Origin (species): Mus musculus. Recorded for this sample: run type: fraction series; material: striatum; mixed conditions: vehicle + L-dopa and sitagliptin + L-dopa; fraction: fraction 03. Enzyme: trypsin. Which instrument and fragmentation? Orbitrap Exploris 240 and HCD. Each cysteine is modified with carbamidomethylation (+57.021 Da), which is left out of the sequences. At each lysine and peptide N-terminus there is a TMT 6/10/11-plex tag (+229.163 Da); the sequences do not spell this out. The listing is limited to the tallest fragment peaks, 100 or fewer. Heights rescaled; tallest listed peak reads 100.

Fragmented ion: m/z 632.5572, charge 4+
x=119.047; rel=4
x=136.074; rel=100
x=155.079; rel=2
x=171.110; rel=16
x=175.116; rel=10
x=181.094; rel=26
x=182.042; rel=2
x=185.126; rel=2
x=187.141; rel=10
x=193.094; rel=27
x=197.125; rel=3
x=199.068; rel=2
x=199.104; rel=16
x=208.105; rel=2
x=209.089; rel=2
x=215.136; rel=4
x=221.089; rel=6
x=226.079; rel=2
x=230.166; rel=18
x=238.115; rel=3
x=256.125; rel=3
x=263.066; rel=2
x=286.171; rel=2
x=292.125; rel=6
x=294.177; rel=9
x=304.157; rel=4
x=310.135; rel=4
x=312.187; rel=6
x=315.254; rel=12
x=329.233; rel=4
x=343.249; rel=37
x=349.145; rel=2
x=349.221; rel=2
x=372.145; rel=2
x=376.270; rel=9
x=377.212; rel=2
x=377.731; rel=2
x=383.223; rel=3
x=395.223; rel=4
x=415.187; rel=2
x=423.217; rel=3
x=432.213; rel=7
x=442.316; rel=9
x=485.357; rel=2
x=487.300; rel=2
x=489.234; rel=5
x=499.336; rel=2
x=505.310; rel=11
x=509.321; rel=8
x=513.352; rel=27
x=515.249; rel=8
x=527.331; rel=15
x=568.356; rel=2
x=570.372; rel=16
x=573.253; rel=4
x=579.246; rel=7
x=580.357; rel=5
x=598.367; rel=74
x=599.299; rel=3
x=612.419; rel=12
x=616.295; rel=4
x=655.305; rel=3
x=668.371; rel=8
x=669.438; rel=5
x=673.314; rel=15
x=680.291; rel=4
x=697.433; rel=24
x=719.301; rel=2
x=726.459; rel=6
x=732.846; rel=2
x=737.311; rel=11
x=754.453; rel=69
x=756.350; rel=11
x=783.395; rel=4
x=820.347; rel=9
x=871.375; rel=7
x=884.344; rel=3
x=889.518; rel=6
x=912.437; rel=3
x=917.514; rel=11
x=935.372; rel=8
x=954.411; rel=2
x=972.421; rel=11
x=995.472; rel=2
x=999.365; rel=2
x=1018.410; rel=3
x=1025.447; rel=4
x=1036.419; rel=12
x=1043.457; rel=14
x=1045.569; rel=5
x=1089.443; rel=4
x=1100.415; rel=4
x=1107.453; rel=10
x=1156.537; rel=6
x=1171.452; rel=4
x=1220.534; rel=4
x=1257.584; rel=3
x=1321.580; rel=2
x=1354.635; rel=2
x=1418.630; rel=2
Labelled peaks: y1 +R = 175.12, y2 +E = 304.16, y3 +Q = 432.21, y4 +M[Oxidation] = 579.25, y5 +T = 680.29, y6 +G = 737.31, y7 +M[Oxidation] = 884.34, y8 +D = 999.37, y9 +T = 1100.42, y10 +A = 1171.45, b1 +I = 343.25, b3 +PS = 527.33, b4 +A = 598.37, b5 +V = 697.43, b6 +G = 754.45, b7 +Y = 917.51, b8 +Q = 1045.57, y3-NH3 = 415.19, y4-CH4SO = 515.25, y5-CH4SO = 616.30, y6-CH4SO = 673.31, y6-H2O = 719.30, y7-CH4SO = 820.35, y8-CH4SO = 935.37, y9-CH4SO = 1036.42, y10-CH4SO = 1107.45, y11-CH4SO = 1220.53, y12-CH4SO = 1321.58, y13-CH4SO = 1418.63, b3-H2O = 509.32, b4-H2O = 580.36, a1 = 315.25, a3 = 499.34, a4 = 570.37, a5 = 669.44, a6 = 726.46, a7 = 889.52, internal AV = 171.11, internal PT-H2O = 181.09, internal LA = 185.13, internal TL-CO = 187.14, internal GY-CO = 193.09, internal TL-H2O = 197.13, internal PT = 199.10, internal TL = 215.14, internal GY = 221.09, internal PSA-H2O = 238.12, internal PSA = 256.13, internal DM[Oxidation] = 263.07, internal TLA = 286.17, internal YQ = 292.13, internal PTL-H2O = 294.18, internal PTL = 312.19, internal GYQ = 349.15, internal PTLA = 383.22, Imm-Y = 136.07, intact tag = 230.17
ID: IPSAVGYQPTLATDM[Oxidation]GTM[Oxidation]QER [0.99]
Modifications: oxidation on M15 and oxidation on M18 | Formula: C104[13C]4H176N27[15N]O37S2 | Protein: ATP synthase F(1) complex catalytic subunit beta, mitochondrial (Atp5f1b, P56480) | Protein positions: 325-345 | Taxon: Mus musculus | Observed mass: 2526.200 Da | Residues whose order the peaks leave open: P2-S3, P9-L11